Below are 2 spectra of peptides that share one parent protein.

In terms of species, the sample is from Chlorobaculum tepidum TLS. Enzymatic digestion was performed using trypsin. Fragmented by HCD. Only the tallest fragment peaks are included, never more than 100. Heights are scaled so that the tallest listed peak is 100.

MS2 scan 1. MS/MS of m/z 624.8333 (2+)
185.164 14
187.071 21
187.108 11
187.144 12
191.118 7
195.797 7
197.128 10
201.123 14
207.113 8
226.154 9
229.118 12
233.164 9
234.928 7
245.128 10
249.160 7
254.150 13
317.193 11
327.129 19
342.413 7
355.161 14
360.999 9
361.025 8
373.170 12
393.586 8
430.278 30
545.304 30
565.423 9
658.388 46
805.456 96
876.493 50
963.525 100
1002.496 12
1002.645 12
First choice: ADVSAFLDIAAR
Confidence: 99%
Ions assigned: 963.525 y9; 805.456 y7; 876.493 y8; 658.388 y6; 545.304 y5; 430.278 y4; 187.071 b2; 201.123 internal LD-CO; 355.161 b4-H2O; 373.170 b4; 229.118 internal LD; 317.193 y3; 187.108 internal VS

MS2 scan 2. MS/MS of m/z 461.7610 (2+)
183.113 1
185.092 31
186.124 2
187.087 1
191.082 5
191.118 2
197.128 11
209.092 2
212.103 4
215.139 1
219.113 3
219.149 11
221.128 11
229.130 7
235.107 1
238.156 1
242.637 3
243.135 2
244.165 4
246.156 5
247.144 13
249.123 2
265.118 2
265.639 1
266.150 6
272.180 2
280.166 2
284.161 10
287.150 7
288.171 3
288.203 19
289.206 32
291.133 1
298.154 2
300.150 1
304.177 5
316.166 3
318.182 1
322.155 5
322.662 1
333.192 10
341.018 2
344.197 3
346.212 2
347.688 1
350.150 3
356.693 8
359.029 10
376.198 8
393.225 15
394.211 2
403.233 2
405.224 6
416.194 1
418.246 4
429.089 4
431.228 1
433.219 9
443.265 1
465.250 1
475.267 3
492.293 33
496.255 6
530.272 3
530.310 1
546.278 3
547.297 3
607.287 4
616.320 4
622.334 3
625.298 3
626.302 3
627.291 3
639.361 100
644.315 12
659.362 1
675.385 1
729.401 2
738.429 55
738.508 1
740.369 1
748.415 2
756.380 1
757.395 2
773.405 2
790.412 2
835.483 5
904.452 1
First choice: SPVFVFAR
Confidence: 99%
Ions assigned: 639.361 y5; 738.429 y6; 492.293 y4; 185.092 b2; 393.225 y3; 247.144 internal VF; 197.128 internal PV; 219.149 internal VF-CO; 284.161 b3; 376.198 y3-NH3; 229.130 y2-NH3; 266.150 b3-H2O; 835.483 y7; 246.156 y2; 418.246 y7^2; 344.197 internal PVF; 219.113 internal FA; 475.267 y4-NH3; 622.334 y5-NH3; 346.212 internal VFV; 191.118 internal FA-CO; 403.233 a4; 394.211 internal FVF; 431.228 b4; 318.182 internal VFA; 443.265 internal PVFV; 465.250 internal FVFA
Another precursor seems to contribute: FREPNLEYWK [z=3] - 304.177 b2; 333.192 y2; 433.219 b3; 496.255 y3; 530.272 b4; 625.298 y4; 644.315 b5; 757.395 b6

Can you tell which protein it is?
Alcohol dehydrogenase, zinc-containing (CT1275, Q8KCY2).

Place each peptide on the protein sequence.
SPVFVFAR (193-200), ADVSAFLDIAAR (292-303).

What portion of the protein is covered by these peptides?
The peptides include 20 of the 338 residues of the protein (6%).